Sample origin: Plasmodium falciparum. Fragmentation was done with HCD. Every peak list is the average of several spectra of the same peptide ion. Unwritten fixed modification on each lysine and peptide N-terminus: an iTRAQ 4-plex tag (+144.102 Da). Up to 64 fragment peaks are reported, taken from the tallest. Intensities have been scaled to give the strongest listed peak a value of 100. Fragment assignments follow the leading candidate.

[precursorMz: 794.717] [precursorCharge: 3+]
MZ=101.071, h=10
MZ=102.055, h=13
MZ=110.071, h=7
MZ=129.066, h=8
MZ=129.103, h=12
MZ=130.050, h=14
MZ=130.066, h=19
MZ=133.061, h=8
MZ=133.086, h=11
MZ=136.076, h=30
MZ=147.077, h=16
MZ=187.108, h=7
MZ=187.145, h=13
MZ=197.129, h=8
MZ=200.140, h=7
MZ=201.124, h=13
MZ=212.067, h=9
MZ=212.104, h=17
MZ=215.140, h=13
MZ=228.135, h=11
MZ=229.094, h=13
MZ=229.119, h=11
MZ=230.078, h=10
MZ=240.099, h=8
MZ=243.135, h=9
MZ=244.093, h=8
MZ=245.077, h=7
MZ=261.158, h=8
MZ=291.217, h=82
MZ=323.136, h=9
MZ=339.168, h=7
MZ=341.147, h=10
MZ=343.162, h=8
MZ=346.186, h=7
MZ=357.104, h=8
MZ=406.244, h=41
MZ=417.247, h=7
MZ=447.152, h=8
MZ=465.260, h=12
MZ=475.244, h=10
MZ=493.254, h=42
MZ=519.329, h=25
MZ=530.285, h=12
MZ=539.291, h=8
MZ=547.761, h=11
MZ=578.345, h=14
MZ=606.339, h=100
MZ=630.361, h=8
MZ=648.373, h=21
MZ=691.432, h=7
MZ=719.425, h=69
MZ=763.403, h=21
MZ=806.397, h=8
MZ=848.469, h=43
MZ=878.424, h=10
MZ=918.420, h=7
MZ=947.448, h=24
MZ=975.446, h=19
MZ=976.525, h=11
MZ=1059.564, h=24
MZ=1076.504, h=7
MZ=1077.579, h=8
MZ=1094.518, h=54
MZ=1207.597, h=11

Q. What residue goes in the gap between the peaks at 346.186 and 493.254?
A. The interval measures 147.068 and matches phenylalanine (F), residue mass 147.068.

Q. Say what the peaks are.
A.
* 101.071 = immonium Q
* 102.055 = immonium E
* 187.145 = int(TL-CO)
* 197.129 = int(TL-H2O)
* 201.124 = int(ID-CO)
* 215.140 = int(TL)
* 229.119 = int(ID)
* 243.135 = int(LE)
* 245.077 = int(DE)
* 261.158 = int(FL)
* 291.217 = y1
* 346.186 = b2
* 406.244 = y2
* 465.260 = a3
* 475.244 = b3-H2O
* 493.254 = b3
* 519.329 = y3
* 547.761 = y8-H3PO4²⁺
* 578.345 = a4
* 606.339 = b4
* 630.361 = y4-H2O
* 648.373 = y4
* 691.432 = a5
* 719.425 = b5
* 763.403 = y5
* 848.469 = b6
* 878.424 = y6
* 947.448 = y7-H3PO4
* 976.525 = b7
* 1059.564 = b8-H2O
* 1077.579 = b8
* 1094.518 = y8-H3PO4
* 1207.597 = y9-H3PO4

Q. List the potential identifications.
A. NSFLLEQTLFS[Phospho]DDEIDK
Posterior probability: 0.99

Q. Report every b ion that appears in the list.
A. b2, b3, b4, b5, b6, b7 and b8.

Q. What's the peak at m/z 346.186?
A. The peak at m/z 346.186 is assigned to b2, which represents the first 2 residues (NS), charge 1+.